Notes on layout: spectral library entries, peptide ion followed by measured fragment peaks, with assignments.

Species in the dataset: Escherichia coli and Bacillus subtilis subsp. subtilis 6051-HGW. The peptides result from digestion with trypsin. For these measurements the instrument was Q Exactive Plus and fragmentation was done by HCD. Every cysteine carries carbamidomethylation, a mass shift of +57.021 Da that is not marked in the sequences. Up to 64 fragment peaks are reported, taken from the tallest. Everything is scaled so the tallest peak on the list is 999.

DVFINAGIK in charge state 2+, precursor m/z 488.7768
70.066	51	?
72.081	382	immonium V
84.045	24	?
84.081	109	immonium K-17
86.097	347	immonium L/I
91.571	22	?
96.776	132	?
104.053	35	?
117.248	21	?
120.081	414	immonium F
127.087	35	?
129.102	244	y1-18
130.087	35	y1-17
136.076	102	?
142.086	43	?
143.118	29	?
147.113	53	y1
169.097	82	?
175.120	27	?
187.091	32	?
187.108	999	a2
187.124	44	?
187.144	20	?
201.123	83	?
211.146	22	?
215.085	22	?
215.102	206	b2
229.100	23	?
230.112	36	?
233.165	159	int FI-28
261.159	30	int FI
262.118	49	?
278.152	31	?
316.166	23	?
317.218	47	y3
356.192	23	int INAG
370.866	28	?
388.257	31	y4
400.984	98	?
418.996	28	?
501.669	23	?
502.298	263	y5
503.258	30	?
599.311	28	?
615.379	150	y6
616.315	42	?
653.800	24	?
761.612	28	?
762.448	288	y7
Reliability: 99%